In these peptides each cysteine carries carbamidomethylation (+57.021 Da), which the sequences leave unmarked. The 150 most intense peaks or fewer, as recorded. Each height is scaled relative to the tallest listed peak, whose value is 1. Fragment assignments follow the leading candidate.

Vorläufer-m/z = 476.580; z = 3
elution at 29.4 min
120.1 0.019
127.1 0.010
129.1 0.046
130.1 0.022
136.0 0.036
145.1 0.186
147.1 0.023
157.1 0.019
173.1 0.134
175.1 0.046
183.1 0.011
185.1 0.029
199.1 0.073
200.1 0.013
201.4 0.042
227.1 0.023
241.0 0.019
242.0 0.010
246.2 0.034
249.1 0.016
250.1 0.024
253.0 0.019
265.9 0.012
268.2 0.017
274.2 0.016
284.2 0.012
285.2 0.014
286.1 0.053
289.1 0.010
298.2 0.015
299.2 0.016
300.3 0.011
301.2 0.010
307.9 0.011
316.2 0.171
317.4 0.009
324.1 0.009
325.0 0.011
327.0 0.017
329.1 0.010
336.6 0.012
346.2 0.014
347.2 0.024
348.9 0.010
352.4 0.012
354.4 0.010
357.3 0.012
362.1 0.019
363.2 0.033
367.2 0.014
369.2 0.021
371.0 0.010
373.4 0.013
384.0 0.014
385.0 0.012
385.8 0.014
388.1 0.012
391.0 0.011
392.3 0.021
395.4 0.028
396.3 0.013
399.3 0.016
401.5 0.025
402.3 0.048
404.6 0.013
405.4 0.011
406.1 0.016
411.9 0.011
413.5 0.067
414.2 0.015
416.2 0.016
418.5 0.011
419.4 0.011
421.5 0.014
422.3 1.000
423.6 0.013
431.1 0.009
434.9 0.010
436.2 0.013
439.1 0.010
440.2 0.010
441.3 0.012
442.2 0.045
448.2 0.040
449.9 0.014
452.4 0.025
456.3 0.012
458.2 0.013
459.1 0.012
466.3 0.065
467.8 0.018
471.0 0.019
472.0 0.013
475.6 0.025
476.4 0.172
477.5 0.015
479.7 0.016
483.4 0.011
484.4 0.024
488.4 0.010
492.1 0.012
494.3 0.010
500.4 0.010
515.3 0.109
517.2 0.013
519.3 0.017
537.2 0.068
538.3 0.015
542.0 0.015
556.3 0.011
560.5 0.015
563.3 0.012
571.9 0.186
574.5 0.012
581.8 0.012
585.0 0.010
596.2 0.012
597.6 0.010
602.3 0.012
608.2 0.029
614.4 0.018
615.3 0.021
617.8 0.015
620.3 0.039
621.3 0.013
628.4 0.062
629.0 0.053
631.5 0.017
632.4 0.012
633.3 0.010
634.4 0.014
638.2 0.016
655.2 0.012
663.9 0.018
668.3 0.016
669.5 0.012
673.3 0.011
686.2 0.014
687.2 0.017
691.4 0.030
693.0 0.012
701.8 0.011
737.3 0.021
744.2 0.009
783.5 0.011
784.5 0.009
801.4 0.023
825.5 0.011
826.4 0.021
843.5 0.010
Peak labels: 175.1 = y1 +R; 246.2 = y2 +A; 402.3 = y3 +R; 316.2 = y5^2 +ND; 422.3 = y7^2 +PD; 515.3 = y9^2 +AD; 571.9 = y10^2 +I; 628.4 = y11^2 +L; 173.1 = b2 +TA; 286.1 = b3 +L; 145.1 = a2
Candidates:
1. TALIADPDNDRAR: near certain
PTMs: none
Elemental formula: C58H98N20O22
Calculated mass: 1426.7165 Da
Explained intensity: 44%
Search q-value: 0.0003

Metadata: Species listed for the study: Rhizobium sp. Leaf68 and Sphingomonas sp. Leaf257. For digestion, trypsin was used. Spectra from Orbitrap Fusion, fragmentation method HCD. Fragments were measured at unit resolution, so match them within 0.5 m/z.